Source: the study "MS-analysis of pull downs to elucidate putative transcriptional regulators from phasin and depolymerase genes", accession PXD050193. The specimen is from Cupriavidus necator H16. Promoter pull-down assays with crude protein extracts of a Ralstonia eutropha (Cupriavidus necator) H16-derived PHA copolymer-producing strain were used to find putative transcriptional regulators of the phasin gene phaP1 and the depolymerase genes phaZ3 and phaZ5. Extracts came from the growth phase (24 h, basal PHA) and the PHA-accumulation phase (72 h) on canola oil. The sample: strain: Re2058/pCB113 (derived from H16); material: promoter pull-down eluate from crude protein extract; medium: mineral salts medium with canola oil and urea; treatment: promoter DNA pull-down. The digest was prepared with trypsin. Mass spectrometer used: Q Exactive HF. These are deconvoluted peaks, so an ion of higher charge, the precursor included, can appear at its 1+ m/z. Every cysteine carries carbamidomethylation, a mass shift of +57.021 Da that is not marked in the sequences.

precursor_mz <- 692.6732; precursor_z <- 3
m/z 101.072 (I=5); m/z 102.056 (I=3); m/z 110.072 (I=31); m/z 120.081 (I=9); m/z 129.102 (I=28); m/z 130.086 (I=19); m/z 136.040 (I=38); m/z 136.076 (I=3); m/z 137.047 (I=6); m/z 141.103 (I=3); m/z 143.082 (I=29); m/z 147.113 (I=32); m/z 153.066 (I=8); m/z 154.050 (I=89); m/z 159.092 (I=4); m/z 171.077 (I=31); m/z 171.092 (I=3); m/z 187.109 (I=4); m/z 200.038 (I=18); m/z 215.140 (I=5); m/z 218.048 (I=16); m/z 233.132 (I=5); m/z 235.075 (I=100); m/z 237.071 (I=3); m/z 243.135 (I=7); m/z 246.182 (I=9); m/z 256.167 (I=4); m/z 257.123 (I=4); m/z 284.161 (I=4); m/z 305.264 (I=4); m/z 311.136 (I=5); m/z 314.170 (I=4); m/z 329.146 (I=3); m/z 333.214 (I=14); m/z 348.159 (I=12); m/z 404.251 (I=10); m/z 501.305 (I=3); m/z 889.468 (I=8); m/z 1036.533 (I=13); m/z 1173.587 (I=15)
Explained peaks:
235.075,b2
147.113,y1
110.072,imm(H)
171.077,b2-CH4SO
143.082,internal AA
129.102,y1-H2O
130.086,y1-NH3
1173.587,y10
333.214,y3
1036.533,y9
348.159,b3
404.251,y4
120.081,imm(F)
246.182,y2
889.468,y8
243.135,internal IE
215.140,internal IE-CO
101.072,imm(Q)
284.161,b3-CH4SO
257.123,internal GAAG
314.170,internal IEA
187.109,internal SV
329.146,internal EAGA
102.056,imm(E)
Best match: SM[Oxidation]IEAGAAGVHFEDQLASVK (prob. 90%)
Mods: oxidation on M2
Elemental formula: C89H142N24O31S
Precursor mass error: -0.8 ppm
Intensity explained: 65%
Cleavages seen: 9 of 19
Protein: Isocitrate lyase (iclB, Q0K9J7)
Protein positions: 166-185
Organism: Cupriavidus necator